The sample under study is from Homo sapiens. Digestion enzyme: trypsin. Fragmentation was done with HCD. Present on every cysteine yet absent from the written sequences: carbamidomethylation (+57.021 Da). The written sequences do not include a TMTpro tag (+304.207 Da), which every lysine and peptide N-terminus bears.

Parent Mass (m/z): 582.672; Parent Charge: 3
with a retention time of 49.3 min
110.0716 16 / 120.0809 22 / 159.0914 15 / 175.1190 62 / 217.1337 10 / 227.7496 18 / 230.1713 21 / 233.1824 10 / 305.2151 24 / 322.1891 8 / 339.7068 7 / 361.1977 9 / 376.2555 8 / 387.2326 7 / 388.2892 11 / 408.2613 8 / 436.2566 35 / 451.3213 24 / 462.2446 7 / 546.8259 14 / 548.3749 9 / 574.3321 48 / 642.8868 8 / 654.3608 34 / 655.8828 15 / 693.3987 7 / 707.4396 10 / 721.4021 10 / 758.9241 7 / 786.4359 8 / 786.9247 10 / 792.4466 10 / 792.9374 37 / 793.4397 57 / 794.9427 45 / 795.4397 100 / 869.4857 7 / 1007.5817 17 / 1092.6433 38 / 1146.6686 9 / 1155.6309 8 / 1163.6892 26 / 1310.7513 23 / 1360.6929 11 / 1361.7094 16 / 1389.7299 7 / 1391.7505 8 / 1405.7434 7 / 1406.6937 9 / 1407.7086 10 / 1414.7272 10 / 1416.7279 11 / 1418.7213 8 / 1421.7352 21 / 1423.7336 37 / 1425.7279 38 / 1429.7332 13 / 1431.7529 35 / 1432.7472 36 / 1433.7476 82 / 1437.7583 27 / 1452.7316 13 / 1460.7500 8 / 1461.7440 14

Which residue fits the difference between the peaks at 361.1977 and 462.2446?
Delta = 101.0469; match: threonine (T) (residue mass 101.0477).

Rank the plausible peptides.
1. MFAPTKTWR, probability 0.99

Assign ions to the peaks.
120.0809 -> imm F, 159.0914 -> imm W, 175.1190 -> y1, 305.2151 -> tag ion, 361.1977 -> y2, 408.2613 -> a1, 436.2566 -> b1, 462.2446 -> y3, 546.8259 -> y6 2+, 642.8868 -> b6 2+, 654.3608 -> b3, 655.8828 -> y8 2+, 693.3987 -> b7 2+, 786.4359 -> b8 2+, 1092.6433 -> y6, 1146.6686 -> y7-NH3, 1163.6892 -> y7, 1310.7513 -> y8